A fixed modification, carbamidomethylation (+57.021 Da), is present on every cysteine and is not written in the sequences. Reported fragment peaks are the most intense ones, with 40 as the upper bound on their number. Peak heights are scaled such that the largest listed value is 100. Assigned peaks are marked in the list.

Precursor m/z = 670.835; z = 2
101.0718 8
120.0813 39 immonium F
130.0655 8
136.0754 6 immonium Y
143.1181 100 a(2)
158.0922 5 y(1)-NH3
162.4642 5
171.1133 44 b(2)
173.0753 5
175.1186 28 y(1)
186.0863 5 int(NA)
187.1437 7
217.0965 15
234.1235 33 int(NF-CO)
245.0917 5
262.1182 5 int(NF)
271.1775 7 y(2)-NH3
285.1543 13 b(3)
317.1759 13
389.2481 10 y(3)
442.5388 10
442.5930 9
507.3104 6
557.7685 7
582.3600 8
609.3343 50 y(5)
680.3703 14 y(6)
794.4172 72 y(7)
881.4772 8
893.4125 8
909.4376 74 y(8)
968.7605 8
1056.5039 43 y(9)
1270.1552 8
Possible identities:
#1 GLNFDNAGYTLR (0.99)
Theoretical neutral mass: 1339.6521 Da
Explained intensity: 80%
Cleavages seen: 8 of 11
Observed mass: 1339.655 Da
Order taken from the database: G1-L2, G8-Y9, T10-L11

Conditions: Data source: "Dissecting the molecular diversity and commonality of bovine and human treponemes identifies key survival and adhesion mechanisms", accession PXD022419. Sample details: material: cell pellet. The proteins underwent trypsin digestion. The instrument in this experiment was Q Exactive.